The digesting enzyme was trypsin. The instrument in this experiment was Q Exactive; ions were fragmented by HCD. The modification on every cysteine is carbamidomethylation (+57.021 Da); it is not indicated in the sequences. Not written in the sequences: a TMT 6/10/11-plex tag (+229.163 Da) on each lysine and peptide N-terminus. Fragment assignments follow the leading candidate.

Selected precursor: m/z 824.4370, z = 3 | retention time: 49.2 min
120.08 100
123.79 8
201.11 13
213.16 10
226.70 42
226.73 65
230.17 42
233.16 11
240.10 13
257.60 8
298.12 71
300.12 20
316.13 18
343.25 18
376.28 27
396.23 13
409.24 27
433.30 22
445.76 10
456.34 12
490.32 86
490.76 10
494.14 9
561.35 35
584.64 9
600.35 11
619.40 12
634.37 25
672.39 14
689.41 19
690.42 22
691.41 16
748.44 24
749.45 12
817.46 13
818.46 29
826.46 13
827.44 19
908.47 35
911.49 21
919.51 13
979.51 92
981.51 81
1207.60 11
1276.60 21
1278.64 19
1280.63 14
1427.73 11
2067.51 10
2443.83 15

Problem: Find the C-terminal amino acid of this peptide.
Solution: Lysine, written K.

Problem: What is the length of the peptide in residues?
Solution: The peptide has 18 residues.

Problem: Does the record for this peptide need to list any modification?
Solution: No modification to report.

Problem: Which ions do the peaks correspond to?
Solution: y1+ +K (376.28) | y2+ +G (433.30) | y3+ +G (490.32) | y4+ +A (561.35) | y5+ +Q (689.41) | y6+ +E (818.46) | b1+ +L (343.25) | b2+ +L (456.34) | b3+ +Y (619.40) | b4+ +E (748.44) | b5+ +C (908.47) | b6+ +A (979.51) | b8+ +PM (1207.60) | y5-NH3+ (672.39) | internal IV (213.16) | internal PMS-H2O (298.12) | internal PMS (316.13) | imm F (120.08) | tag ion (230.17) | b4+ isotope (749.45)

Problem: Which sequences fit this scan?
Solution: LLYECAPMSFIVEQAGGK - very high

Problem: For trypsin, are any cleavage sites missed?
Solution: Zero missed sites.

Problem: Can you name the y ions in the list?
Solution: y1, y2, y3, y4, y5 and y6.